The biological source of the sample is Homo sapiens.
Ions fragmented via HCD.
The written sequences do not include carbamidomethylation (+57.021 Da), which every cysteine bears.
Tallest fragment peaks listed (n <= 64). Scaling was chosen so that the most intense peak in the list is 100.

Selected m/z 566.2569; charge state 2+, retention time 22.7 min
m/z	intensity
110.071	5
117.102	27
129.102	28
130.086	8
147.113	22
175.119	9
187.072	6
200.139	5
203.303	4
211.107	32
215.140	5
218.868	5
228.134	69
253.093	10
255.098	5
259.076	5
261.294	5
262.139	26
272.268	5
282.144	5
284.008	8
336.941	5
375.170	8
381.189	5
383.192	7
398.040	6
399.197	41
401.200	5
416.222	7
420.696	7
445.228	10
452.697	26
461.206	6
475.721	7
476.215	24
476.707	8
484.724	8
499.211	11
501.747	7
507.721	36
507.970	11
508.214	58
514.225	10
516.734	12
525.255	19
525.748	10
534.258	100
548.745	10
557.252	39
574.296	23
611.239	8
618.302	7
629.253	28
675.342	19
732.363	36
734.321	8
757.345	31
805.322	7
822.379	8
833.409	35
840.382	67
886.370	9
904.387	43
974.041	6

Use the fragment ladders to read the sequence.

The precursor ion (m/z 566.2569, charge 2+) has a neutral mass of 1130.499 Da.

y ions read from the C-terminal end; the starting point is water plus a proton (19.018):
y1 147.113: +128.095 = K
y2 262.139: +115.026 = D
y3 399.197: +137.058 = H
y4 514.225: +115.028 = D
y5 629.253: +115.028 = D
y6 757.345: +128.092 = K
y7 904.387: +147.042 = M(+15.99)
Delta (MH+ - last y): 227.12 = a gap that may be A + R, or L/I + N, or Q + V (this step gives no order)

b ladder from the N-terminus, baseline proton = 1.007:
b2 228.134: +227.127 = a gap that may be A + R, or L/I + N, or Q + V (this step gives no order)
b3 375.170: +147.036 = M(+15.99)
b5 618.302: +243.132 = a gap that may be D + K, or R + S (this step gives no order)

Reading, N- to C-terminus: [227.127]M(+15.99)KDDHDK (unresolved stretches are given as masses).

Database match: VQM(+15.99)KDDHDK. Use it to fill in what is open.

- VQ: calculated 227.127, observed 227.127
The whole peptide comes to 1130.503 Da, against 1130.499 measured.

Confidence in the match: 99%
Peak labels:
  110.07 H immonium
  129.10 y_1-H2O
  130.09 y_1-NH3
  147.11 y_1
  200.14 a_2
  211.11 b_2-NH3
  228.13 b_2
  253.09 int(DH)
  262.14 y_2
  375.17 b_3
  381.19 y_3-H2O
  399.20 y_3
  420.70 y_7-CH4SO++
  452.70 y_7++
  484.72 y_8-CH4SO++
  507.72 y_8-H2O++
  508.21 y_8-NH3++
  514.23 y_4
  516.73 y_8++
  534.26 precursor-CH4SO++
  557.25 precursor-H2O++
  611.24 y_5-H2O
  618.30 b_5
  629.25 y_5
  757.35 y_6
  840.38 y_7-CH4SO
  886.37 y_7-H2O
  904.39 y_7